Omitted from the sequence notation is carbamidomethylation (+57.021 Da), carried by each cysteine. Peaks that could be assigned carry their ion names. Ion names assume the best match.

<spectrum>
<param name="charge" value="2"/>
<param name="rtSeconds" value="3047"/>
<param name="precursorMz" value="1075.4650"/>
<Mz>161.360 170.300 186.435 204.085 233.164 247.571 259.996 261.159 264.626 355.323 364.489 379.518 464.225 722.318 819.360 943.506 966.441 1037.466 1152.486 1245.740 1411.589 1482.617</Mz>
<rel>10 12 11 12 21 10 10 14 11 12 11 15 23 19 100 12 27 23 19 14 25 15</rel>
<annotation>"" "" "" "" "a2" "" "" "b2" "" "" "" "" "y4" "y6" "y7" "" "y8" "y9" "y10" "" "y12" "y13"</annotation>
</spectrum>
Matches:
  LFYDEAMQDAFPEEGTMR: 99%
Modified residues: none | Calculated monoisotopic mass: 2148.9132 Da | Bond coverage: 9 of 17 | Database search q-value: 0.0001 | Species: Toxoplasma gondii | Precursor neutral mass: 2148.915 Da | Order not fixed by the main ion series: L1-F2, Y3-E5, M7-Q8, G15-R18

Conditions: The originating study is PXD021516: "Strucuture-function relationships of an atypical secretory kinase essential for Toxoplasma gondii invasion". organism=Toxoplasma gondii GT1. The protein sample was treated with trypsin for digestion. Run on Q Exactive Plus.